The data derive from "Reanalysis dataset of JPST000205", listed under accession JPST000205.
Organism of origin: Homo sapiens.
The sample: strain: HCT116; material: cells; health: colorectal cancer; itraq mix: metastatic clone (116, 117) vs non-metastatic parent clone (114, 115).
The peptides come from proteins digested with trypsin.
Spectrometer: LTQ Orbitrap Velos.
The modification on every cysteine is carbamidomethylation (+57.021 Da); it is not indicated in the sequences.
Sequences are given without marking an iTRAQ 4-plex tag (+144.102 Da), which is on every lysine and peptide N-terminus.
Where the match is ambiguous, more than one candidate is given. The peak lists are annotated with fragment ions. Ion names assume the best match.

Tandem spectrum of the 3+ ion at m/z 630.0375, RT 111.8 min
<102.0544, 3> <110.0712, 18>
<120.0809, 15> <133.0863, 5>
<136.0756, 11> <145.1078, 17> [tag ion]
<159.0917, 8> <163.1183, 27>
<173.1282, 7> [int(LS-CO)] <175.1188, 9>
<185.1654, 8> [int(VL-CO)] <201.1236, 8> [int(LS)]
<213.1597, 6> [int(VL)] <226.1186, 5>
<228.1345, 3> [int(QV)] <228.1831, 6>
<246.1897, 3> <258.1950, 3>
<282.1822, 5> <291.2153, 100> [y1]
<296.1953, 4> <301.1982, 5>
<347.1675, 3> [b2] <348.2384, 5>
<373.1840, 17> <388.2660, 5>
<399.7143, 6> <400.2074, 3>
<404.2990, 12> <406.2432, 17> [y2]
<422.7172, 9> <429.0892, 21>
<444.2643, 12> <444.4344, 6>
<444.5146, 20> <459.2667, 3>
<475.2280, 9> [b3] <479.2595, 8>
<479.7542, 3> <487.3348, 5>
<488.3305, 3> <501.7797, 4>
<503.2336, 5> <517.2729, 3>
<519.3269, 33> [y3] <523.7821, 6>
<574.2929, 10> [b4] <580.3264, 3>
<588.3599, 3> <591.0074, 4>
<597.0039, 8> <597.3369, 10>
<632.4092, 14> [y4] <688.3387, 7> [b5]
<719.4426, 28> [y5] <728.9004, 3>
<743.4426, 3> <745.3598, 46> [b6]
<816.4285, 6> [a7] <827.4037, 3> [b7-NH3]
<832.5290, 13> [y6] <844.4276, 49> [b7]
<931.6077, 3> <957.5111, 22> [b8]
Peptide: SDQVNGVLVLSLLDK
How sure: 99%
Mods: only the fixed ones | Molecular formula: C78[13C]6H146N20[15N]2O26 | Monoisotopic mass: 1887.0921 Da | Share of listed intensity explained: 56% | Backbone bonds with an ion: 13 of 14 | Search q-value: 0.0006 | Stretches of unproven order: S1-D2